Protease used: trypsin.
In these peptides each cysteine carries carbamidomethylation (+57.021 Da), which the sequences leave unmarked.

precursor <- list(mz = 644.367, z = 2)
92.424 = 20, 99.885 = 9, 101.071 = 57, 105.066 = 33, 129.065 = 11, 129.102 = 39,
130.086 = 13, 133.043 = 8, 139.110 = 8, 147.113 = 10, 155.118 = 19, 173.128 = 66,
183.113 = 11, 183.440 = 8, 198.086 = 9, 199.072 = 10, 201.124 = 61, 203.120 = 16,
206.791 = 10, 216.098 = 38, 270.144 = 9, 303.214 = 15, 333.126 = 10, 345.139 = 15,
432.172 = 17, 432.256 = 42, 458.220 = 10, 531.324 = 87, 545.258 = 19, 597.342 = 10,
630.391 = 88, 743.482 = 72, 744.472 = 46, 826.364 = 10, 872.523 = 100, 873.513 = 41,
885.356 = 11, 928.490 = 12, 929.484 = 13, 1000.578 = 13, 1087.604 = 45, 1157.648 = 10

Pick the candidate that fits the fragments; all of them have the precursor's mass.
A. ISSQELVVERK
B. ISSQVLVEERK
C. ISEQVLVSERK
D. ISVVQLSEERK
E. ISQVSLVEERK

Option A.

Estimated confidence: 0.99
Fragment ions: 101.071 is Imm-Q, 129.102 is y1-H2O, 130.086 is y1-NH3, 147.113 is y1, 173.128 is a2, 183.113 is b2-H2O, 198.086 is int. SQ-H2O, 201.124 is b2, 216.098 is int. SQ, 270.144 is b3-H2O, 303.214 is y2, 345.139 is int. SQE, 432.172 is int. SSQE, 432.256 is y3, 531.324 is y4, 545.258 is b5, 630.391 is y5, 743.482 is y6, 872.523 is y7, 1000.578 is y8, 1087.604 is y9